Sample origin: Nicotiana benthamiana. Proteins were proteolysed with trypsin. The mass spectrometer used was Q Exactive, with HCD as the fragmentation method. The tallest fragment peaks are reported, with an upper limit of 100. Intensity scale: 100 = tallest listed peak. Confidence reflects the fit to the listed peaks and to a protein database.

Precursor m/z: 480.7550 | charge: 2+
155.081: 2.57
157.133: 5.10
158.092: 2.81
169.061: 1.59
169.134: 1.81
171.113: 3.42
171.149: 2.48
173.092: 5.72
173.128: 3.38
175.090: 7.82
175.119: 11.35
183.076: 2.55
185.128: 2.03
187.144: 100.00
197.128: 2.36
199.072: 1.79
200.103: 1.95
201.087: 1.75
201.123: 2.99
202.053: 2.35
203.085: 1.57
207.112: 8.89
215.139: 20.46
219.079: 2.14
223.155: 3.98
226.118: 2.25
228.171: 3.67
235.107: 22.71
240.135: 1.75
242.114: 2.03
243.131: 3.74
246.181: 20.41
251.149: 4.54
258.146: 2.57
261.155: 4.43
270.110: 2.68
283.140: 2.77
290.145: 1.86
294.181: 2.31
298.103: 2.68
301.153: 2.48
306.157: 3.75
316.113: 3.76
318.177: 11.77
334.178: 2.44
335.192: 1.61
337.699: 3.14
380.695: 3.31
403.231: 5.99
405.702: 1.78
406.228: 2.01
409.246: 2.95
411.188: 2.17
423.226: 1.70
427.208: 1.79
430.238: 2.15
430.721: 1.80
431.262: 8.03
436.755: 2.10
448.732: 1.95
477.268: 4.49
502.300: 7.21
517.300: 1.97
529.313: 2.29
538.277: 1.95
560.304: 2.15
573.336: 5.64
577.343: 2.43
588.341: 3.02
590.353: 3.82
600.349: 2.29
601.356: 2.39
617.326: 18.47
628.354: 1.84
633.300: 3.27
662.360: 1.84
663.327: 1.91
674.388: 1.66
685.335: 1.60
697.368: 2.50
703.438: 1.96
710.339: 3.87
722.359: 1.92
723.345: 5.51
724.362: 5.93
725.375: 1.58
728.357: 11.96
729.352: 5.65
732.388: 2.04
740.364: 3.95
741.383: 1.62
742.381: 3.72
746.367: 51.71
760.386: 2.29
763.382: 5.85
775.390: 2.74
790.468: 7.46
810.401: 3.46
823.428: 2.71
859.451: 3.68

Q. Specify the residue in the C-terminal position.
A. K, that is, lysine.

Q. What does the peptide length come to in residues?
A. Number of residues: 9.

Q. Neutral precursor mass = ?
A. Subtract 1.00728 from the m/z and multiply the result by 2: 959.495 Da.

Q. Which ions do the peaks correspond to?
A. 171.113: int LG; 187.144: a(2); 197.128: b(2)-H2O; 215.139: b(2); 261.155: y(2); 298.103: int EGE-H2O; 301.153: y(3)-NH3; 316.113: int EGE; 318.177: y(3); 431.262: y(4); 560.304: y(5); 617.326: y(6); 728.357: y(7)-H2O; 746.367: y(7); 859.451: y(8)

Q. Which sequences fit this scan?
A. TLEGELGNK
P(correct): 99%
Alternative assignments: none close

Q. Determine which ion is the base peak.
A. For m/z 187.144, the assignment is a(2): the first 2 residues (TL), charge 1+, minus CO.

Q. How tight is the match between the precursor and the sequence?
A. Computed m/z 480.7535, giving +3.2 ppm error.